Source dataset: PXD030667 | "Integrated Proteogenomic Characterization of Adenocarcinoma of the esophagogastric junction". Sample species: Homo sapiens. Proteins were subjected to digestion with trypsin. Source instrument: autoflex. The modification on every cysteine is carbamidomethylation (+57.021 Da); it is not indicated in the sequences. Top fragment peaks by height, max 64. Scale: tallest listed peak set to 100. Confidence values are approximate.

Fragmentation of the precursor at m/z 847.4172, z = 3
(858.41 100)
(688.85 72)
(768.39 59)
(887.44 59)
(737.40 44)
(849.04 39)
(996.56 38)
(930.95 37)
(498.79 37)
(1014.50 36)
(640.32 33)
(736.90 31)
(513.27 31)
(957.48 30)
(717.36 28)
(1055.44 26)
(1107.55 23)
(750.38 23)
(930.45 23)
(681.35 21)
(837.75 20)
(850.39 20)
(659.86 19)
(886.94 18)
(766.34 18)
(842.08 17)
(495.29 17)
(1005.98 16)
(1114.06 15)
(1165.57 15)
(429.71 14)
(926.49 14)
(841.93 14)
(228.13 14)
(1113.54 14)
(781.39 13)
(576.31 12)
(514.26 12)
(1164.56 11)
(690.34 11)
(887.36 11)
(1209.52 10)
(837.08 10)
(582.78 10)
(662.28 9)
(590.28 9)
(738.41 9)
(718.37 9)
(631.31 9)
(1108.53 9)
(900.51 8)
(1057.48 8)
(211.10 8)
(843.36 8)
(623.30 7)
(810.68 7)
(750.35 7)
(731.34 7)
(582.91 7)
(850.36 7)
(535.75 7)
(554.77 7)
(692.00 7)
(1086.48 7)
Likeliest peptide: NLSPTPASPNQGPPPQVPVS[+79.9663]PGPPK 99%
Elemental formula: C110H175N30O37P | Calculated mass: 2539.2472 Da | Mass error: -6.9 ppm | Intensity explained: 53% | Cleavages seen: 13 of 24 | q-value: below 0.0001 | Organism: Homo sapiens | Precursor neutral mass: 2539.230 Da
Assigned peaks: y5 (495.29); y6 (662.28); y8 (858.41); y8++ (429.71); y9 (957.48); y12++ (640.32); y13++ (688.85); y14++ (717.36); y15++ (781.39); y17++ (886.94); y18++ (930.45); y20++ (1014.50); y22++ (1113.54); b2 (228.13); b5 (513.27); b7 (681.35); b8 (768.39); b11 (1107.55); b12 (1164.56); y11-NH3 (1165.57); y11-H2O++ (582.78); y12-H2O++ (631.31); y20-NH3++ (1005.98); b2-NH3 (211.10); b8-H2O (750.38); y18++ 13C (930.95)